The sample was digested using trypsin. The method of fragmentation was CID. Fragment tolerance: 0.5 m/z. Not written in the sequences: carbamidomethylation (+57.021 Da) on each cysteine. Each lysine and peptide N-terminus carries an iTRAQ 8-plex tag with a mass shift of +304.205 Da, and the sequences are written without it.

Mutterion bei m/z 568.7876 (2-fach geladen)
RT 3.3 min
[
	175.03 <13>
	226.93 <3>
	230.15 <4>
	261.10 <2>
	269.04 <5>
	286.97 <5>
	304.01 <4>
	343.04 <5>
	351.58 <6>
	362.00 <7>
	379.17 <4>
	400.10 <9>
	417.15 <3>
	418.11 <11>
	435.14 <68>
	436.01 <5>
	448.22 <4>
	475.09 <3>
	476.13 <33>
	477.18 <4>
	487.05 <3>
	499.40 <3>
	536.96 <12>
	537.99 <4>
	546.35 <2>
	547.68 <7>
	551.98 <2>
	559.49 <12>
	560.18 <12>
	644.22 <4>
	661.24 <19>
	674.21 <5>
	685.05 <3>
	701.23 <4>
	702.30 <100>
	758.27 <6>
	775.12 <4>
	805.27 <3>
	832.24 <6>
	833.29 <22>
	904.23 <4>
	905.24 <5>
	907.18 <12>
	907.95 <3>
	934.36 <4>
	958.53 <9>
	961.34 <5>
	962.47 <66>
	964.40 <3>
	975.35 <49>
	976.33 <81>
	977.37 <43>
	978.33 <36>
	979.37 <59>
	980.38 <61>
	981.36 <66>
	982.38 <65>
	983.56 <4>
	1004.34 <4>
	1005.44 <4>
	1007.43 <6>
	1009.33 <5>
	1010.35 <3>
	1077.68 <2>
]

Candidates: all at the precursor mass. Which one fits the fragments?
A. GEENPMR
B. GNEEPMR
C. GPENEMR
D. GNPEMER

It is D, GNPEMER.

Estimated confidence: 95%
Peak labels: 175.03 y1, 304.01 y2, 435.14 y3, 661.24 y5, 476.13 b2, 702.30 b4, 833.29 b5, 962.47 b6, 286.97 y2-NH3, 417.15 y3-H2O, 418.11 y3-NH3, 644.22 y5-NH3, 758.27 y6-NH3, 448.22 a2, 934.36 a6, 559.49 prec-H2O^2, 436.01 y3+i, 477.18 b2+i